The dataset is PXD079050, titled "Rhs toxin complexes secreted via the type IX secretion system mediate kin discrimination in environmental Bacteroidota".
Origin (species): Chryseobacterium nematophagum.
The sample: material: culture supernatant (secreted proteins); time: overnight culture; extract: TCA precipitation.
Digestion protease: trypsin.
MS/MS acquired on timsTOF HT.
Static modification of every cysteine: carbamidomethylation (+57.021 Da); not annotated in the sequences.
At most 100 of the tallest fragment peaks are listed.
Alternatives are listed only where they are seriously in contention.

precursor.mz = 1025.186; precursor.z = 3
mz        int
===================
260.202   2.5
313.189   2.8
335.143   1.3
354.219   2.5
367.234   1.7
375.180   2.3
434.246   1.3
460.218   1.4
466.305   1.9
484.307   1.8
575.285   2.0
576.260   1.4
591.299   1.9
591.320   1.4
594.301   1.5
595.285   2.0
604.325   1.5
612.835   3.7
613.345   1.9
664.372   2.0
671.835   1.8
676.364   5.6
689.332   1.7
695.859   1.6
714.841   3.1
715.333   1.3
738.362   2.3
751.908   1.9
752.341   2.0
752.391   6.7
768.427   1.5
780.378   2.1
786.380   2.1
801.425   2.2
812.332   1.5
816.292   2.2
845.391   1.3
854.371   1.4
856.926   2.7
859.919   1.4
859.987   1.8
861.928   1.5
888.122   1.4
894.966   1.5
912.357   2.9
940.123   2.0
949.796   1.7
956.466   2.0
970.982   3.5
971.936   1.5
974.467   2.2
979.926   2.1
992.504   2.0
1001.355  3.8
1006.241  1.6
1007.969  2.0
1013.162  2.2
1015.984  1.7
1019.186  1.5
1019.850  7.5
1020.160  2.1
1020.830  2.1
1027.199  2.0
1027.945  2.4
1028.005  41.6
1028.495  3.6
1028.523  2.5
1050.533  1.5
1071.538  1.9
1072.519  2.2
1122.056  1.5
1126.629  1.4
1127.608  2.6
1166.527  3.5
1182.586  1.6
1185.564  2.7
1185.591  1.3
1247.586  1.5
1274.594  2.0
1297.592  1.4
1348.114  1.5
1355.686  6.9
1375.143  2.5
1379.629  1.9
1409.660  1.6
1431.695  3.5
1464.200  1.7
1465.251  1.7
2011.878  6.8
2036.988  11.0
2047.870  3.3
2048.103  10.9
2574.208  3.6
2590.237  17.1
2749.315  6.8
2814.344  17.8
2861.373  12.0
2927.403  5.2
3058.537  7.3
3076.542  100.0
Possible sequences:
  VILSAPSKDDTPMFVMGVNHTELTDDIK (90%)
Mods: none | Chemical formula: C134H217N33O45S2 | Share of listed intensity explained: 21% | Cleavages seen: 12 of 27 | From protein: Glyceraldehyde-3-phosphate dehydrogenase (gap, A0A3M7L5I1) | Organism: Chryseobacterium nematophagum | Order not fixed by the main ion series: V1-I2, L3-A5, P6-T11, M16-V18, H20-L23, T24-D26
Identified fragments:
int. PSK 313.19
b5-H2O+ 466.31
b5+ 484.31
y5+ 591.30
b12-NH3++ 604.33
b12++ 612.84
y14++ 786.38
b15++ 801.43
y15++ 859.92
y18-NH3++ 1015.98
parent-H2O+++ 1019.19
y9+ 1071.54
b11+ 1127.61
y10+ 1185.56
b13+ 1355.69
b27++ 1464.20
y23+ 2590.24
b26+ 2814.34
y26+ 2861.37
b27+ 2927.40